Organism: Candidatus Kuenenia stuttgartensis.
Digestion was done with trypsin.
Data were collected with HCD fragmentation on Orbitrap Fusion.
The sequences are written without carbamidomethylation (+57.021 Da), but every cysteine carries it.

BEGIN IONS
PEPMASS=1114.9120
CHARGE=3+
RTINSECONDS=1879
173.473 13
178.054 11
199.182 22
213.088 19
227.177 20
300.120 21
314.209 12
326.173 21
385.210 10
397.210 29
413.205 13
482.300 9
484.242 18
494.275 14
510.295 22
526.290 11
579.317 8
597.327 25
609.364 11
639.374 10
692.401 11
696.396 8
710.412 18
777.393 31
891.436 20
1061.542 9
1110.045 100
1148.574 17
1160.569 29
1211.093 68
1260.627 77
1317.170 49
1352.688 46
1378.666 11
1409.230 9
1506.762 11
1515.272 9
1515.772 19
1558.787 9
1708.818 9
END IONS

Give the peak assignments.
y4 at 494.275; y7 at 777.393; y8 at 891.436; y10 at 1061.542; y11 at 1148.574; y13 at 1378.666; y14 at 1506.762; y16 at 1708.818; y21^2 at 1110.045; y22^2 at 1160.569; y23^2 at 1211.093; y24^2 at 1260.627; y25^2 at 1317.170; y26^2 at 1352.688; y27^2 at 1409.230; y29^2 at 1515.272; y30^2 at 1558.787; b2 at 227.177; b3 at 314.209; b5 at 526.290; b6 at 639.374; b7 at 710.412; b7-18 at 692.401; a2 at 199.182; internal-PD at 213.088; internal-SPD at 300.120; internal-PDI at 326.173; internal-PDIA at 397.210; internal-LSPD at 413.205; internal-PDIAI at 510.295; internal-PDIAIV at 609.364; y29^2 isotope at 1515.772

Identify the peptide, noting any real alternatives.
{"LLSPDIAIVTTPGGWISDKTESGINPGEGYVR": "high"}

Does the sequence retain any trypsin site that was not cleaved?
Yes, 1; the enzyme did not cut after K19.

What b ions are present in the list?
b2, b3, b5, b6 and b7.

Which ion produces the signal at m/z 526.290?
What appears at m/z 526.290 is b5, namely the first 5 residues (LLSPD), charge 1+.

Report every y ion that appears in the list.
y4, y7, y8, y10, y11, y13, y14, y16, y21, y22, y23, y24, y25, y26, y27, y29 and y30.